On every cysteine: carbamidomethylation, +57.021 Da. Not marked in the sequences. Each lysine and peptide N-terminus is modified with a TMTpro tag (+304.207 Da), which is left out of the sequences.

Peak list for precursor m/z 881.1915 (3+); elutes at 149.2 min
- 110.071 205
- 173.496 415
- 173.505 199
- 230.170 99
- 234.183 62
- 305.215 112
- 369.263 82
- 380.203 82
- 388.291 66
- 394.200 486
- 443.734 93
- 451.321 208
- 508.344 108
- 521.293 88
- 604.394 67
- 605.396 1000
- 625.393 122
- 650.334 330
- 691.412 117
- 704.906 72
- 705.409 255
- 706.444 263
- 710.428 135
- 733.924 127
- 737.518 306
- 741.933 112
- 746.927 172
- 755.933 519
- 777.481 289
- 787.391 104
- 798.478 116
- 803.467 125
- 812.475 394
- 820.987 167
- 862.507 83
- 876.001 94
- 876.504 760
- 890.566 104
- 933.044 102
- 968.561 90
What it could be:
* KPLTSNCTIQIATPGK, probability 99%
Calculated mass: 2640.5454 Da | Matched intensity: 60% | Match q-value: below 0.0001 | From protein: WD repeat-containing protein 43 (Wdr43, Q6ZQL4) | Residues: 308-323 | Species: Mus musculus | Precursor neutral mass: 2640.553 Da | Residues the ladder does not order: P2-N6
Ion assignments: 605.396 = y3, 876.504 = b10²⁺, 755.933 = b8²⁺, 812.475 = b9²⁺, 737.518 = b1, 777.481 = y5, 706.444 = y4, 705.409 = b7²⁺, 451.321 = y1, 746.927 = b8-H2O²⁺, 803.467 = b9-H2O²⁺, 625.393 = b6²⁺, 305.215 = cleaved tag, 508.344 = y2, 890.566 = y6, 933.044 = b11²⁺, 968.561 = b12²⁺, 369.263 = b1²⁺

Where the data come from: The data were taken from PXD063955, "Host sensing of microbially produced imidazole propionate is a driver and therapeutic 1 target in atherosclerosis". Derived from Mus musculus. Protein cleavage by trypsin. Instrument = Orbitrap Fusion; fragmentation = HCD.